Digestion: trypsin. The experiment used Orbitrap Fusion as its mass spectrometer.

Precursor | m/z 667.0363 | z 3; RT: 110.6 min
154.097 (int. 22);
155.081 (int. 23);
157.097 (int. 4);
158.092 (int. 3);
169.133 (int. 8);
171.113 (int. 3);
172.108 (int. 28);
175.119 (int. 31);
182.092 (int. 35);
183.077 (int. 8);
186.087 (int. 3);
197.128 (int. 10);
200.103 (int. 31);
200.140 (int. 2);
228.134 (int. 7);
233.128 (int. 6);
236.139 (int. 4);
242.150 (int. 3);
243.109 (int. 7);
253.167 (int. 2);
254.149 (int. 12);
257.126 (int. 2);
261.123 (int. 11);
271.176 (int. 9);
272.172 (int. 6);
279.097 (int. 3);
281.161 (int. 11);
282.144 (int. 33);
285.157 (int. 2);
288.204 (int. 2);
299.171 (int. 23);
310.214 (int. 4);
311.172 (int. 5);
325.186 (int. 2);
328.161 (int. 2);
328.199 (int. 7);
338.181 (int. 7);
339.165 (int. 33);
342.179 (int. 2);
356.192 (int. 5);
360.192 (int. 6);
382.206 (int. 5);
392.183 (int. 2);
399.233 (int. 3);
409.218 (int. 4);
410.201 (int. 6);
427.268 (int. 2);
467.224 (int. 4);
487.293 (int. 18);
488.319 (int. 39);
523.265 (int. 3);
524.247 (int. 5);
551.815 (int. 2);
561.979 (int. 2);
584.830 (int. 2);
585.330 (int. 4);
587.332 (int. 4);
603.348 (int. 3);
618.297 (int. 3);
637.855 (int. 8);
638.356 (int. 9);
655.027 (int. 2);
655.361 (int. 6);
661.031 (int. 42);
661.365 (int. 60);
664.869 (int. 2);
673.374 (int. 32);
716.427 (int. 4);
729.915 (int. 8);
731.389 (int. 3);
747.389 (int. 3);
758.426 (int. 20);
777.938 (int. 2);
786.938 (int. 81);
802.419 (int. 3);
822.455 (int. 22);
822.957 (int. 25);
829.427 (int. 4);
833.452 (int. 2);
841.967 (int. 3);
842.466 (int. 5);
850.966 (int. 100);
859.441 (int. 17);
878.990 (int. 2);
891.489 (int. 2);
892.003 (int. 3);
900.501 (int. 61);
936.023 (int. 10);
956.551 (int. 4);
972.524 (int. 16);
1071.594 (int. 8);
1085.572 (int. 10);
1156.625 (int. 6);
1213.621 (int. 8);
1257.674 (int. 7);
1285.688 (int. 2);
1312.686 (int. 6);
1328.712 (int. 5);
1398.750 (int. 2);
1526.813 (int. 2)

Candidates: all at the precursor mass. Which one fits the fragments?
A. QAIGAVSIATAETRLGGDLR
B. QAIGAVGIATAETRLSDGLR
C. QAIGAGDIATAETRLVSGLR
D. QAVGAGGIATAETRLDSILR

Select D (QAVGAGGIATAETRLDSILR).

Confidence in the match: very high, 99%
Fragment matches: 157.097 = internal VG, 158.092 = y1-17, 171.113 = internal AV, 172.108 = a2, 175.119 = y1, 182.092 = b2-18, 183.077 = b2-17, 186.087 = internal GAG, 200.103 = b2, 228.134 = internal AVG, 242.150 = internal GIA, 243.109 = internal GAGG, 271.176 = a3, 281.161 = b3-18, 282.144 = b3-17, 285.157 = internal VGAG, 288.204 = y2, 299.171 = b3, 328.199 = a4, 338.181 = b4-18, 339.165 = b4-17, 356.192 = b4, 409.218 = b5-18, 410.201 = b5-17, 467.224 = b6-17, 487.293 = y8^2, 488.319 = y4, 523.265 = b7-18, 524.247 = b7-17, 551.815 = y9^2, 585.330 = y5-18, 587.332 = y10^2, 603.348 = y5, 637.855 = y11^2, 638.356 = y11^2+i, 661.031 = parent-18^3, 661.365 = parent-17^3, 673.374 = y12^2, 716.427 = y6, 729.915 = y13^2, 747.389 = b16-18^2, 758.426 = y14^2, 777.938 = y15-18^2, 786.938 = y15^2, 822.455 = y16^2, 822.957 = y16^2+i, 841.967 = y17-18^2, 842.466 = y17-18^2+i, 850.966 = y17^2, 891.489 = y18-18^2, 900.501 = y18^2, 936.023 = y19^2, 956.551 = y8-17, 1156.625 = y10-17, 1257.674 = y11-17, 1328.712 = y12-17
Further peaks fit a co-eluting peptide: YPVLGALWQER, 2+, precursor 666.36. Ions: 261.123 = b2, 360.192 = b3, 618.297 = y4, 802.419 = y6, 859.441 = y7, 972.524 = y8, 1071.594 = y9